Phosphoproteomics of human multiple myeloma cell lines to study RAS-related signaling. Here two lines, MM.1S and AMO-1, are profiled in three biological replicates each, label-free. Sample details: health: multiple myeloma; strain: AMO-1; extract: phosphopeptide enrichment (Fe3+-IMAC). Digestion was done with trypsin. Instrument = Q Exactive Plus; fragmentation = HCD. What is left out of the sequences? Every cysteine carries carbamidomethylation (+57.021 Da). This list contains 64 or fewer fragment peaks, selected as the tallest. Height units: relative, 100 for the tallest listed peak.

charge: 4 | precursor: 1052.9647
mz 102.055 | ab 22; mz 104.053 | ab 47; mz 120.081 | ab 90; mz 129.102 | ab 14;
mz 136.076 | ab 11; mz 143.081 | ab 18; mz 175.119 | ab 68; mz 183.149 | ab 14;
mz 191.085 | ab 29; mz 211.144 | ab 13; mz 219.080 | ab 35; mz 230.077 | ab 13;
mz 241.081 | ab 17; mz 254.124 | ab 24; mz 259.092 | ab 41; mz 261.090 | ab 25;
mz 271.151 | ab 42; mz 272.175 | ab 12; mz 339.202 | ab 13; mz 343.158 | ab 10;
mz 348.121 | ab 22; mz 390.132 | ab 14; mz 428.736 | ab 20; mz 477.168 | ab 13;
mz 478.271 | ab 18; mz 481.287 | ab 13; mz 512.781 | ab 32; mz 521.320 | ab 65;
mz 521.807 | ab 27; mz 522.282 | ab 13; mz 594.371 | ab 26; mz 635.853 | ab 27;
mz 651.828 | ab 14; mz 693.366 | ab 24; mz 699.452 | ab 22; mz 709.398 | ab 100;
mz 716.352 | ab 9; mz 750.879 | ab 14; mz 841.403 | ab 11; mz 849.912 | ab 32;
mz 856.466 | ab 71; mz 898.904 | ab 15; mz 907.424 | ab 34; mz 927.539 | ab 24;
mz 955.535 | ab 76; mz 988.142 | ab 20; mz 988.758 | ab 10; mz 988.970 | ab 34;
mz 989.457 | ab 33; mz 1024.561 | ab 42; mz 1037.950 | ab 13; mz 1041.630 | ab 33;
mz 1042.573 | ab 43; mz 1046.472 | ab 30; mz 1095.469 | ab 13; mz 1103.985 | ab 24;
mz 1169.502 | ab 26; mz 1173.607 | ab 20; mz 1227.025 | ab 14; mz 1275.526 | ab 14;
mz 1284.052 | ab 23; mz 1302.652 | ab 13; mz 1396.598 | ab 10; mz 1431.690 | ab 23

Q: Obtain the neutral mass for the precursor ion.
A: The expression (m/z − 1.00728) × 4 evaluates to 4207.830 Da.

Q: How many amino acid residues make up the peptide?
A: 34 residues long.

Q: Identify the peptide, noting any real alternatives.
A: NRPLLDFVSMEELNDMDDYDS[+79.9663]EDDNDWRPTVVKR - 99%

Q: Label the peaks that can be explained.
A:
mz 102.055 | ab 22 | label imm. E; mz 104.053 | ab 47 | label imm. M; mz 120.081 | ab 90 | label imm. F; mz 129.102 | ab 14 | label unknown;
mz 136.076 | ab 11 | label imm. Y; mz 143.081 | ab 18 | label unknown; mz 175.119 | ab 68 | label y1; mz 183.149 | ab 14 | label internal PL-CO;
mz 191.085 | ab 29 | label internal SM-CO; mz 211.144 | ab 13 | label internal PL; mz 219.080 | ab 35 | label internal SM; mz 230.077 | ab 13 | label internal ND;
mz 241.081 | ab 17 | label internal EE-H2O; mz 254.124 | ab 24 | label b2-NH3; mz 259.092 | ab 41 | label internal EE; mz 261.090 | ab 25 | label internal ME;
mz 271.151 | ab 42 | label b2; mz 272.175 | ab 12 | label unknown; mz 339.202 | ab 13 | label unknown; mz 343.158 | ab 10 | label internal LND;
mz 348.121 | ab 22 | label internal SME; mz 390.132 | ab 14 | label internal MEE; mz 428.736 | ab 20 | label b7++; mz 477.168 | ab 13 | label internal SMEE;
mz 478.271 | ab 18 | label b8++; mz 481.287 | ab 13 | label b4; mz 512.781 | ab 32 | label b9-H2O++; mz 521.320 | ab 65 | label y8++;
mz 521.807 | ab 27 | label unknown; mz 522.282 | ab 13 | label unknown; mz 594.371 | ab 26 | label b5; mz 635.853 | ab 27 | label y10++;
mz 651.828 | ab 14 | label b11++; mz 693.366 | ab 24 | label y11++; mz 699.452 | ab 22 | label y6; mz 709.398 | ab 100 | label b6;
mz 716.352 | ab 9 | label b12++; mz 750.879 | ab 14 | label y12++; mz 841.403 | ab 11 | label unknown; mz 849.912 | ab 32 | label y14-H3PO4++;
mz 856.466 | ab 71 | label b7; mz 898.904 | ab 15 | label y14++; mz 907.424 | ab 34 | label y15-H3PO4++; mz 927.539 | ab 24 | label a8;
mz 955.535 | ab 76 | label b8; mz 988.142 | ab 20 | label unknown; mz 988.758 | ab 10 | label unknown; mz 988.970 | ab 34 | label unknown;
mz 989.457 | ab 33 | label unknown; mz 1024.561 | ab 42 | label b9-H2O; mz 1037.950 | ab 13 | label y16++; mz 1041.630 | ab 33 | label y8;
mz 1042.573 | ab 43 | label b9; mz 1046.472 | ab 30 | label y17-H3PO4++; mz 1095.469 | ab 13 | label y17++; mz 1103.985 | ab 24 | label y18-H3PO4++;
mz 1169.502 | ab 26 | label y19-H3PO4++; mz 1173.607 | ab 20 | label b10; mz 1227.025 | ab 14 | label y20-H3PO4++; mz 1275.526 | ab 14 | label unknown;
mz 1284.052 | ab 23 | label unknown; mz 1302.652 | ab 13 | label b11; mz 1396.598 | ab 10 | label unknown; mz 1431.690 | ab 23 | label b12